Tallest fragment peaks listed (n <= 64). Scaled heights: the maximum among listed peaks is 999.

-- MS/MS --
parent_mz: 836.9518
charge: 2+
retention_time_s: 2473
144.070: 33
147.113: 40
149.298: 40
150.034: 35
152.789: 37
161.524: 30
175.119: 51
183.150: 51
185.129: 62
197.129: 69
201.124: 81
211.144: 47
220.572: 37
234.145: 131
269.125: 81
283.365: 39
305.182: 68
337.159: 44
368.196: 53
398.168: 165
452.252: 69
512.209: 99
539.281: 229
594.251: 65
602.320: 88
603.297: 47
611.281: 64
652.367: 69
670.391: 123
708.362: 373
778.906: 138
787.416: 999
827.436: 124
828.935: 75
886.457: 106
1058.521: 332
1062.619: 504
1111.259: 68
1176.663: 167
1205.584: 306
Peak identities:
y1: 147.113
y2: 234.145
y3: 305.182
y4: 452.252
y5: 539.281
y6: 652.367
y10: 1062.619
y11: 1176.663
y15^2: 787.416
b2: 197.129
b4: 368.196
b6: 611.281
y15-NH3^2: 778.906
b6-NH3: 594.251
SI internal: 201.124
PGN internal: 269.125
PGNE internal: 398.168
PGNEN internal: 512.209
Possible sequences:
1) VPGNENPSILISFASK, probability 99%
Elemental formula: C75H121N19O24 | Precursor error: +3.5 ppm | Matched intensity: 59% | Observed mass: 1671.889 Da | Residues the ladder does not order: G3-N4, P7-L10

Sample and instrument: Derived from Arabidopsis thaliana. The digestion used trypsin.